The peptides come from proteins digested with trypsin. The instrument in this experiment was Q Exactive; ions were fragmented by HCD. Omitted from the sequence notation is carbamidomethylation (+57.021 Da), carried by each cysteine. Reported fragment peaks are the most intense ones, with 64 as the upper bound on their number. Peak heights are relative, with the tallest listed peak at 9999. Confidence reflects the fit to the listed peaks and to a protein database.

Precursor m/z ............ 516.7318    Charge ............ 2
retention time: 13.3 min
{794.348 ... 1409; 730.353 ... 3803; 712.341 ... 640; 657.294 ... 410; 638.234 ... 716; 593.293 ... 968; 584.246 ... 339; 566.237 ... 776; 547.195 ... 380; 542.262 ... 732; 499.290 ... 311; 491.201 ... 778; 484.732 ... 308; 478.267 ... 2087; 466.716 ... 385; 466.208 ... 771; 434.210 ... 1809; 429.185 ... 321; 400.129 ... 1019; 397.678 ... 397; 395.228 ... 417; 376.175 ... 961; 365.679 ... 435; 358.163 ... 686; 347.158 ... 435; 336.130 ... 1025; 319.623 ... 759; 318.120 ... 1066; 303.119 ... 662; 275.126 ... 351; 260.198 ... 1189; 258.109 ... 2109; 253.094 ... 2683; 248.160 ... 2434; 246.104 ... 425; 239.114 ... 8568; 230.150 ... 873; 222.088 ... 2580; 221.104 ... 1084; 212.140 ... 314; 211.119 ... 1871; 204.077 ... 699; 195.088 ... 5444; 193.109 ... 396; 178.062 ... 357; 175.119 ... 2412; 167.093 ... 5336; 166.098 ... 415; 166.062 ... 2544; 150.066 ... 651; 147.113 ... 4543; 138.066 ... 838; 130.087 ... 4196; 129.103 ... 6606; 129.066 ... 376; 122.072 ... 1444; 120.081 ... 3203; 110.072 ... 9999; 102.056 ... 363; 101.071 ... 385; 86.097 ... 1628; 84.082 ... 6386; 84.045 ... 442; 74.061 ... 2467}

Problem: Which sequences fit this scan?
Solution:
- THHDM[+15.9949]FTK - almost certain

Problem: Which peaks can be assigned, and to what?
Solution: 74.06 a1+; 84.08 immonium K-NH3; 110.07 immonium H; 120.08 immonium F; 129.10 y1-H2O+; 130.09 y1-NH3+; 147.11 y1+; 211.12 a2+; 221.10 b2-H2O+; 230.15 y2-H2O+; 239.11 b2+; 246.10 b4++; 248.16 y2+; 253.09 int(HD); 275.13 int(HH); 319.62 b5++; 358.16 b3-H2O+; 365.68 y6-CH4SO++; 376.18 b3+; 395.23 y3+; 397.68 y6++; 400.13 int(HDM[+15.9949]); 434.21 y7-CH4SO++; 466.21 y7++; 478.27 y4-CH4SO+; 484.73 precursor-CH4SO++; 491.20 b4+; 542.26 y4+; 547.20 int(HDM[+15.9949]F); 593.29 y5-CH4SO+; 638.23 b5+; 657.29 y5+; 730.35 y6-CH4SO+; 794.35 y6+

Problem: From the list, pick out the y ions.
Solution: y1, y2, y3, y4, y5, y6 and y7.

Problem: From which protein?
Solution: Hypoxia-inducible factor 1-alpha (HIF1A, Q16665), residues 290 to 297.

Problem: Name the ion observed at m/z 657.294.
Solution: You are looking at y5+ at m/z 657.294, which corresponds to the last 5 residues (DMFTK), charge 1+.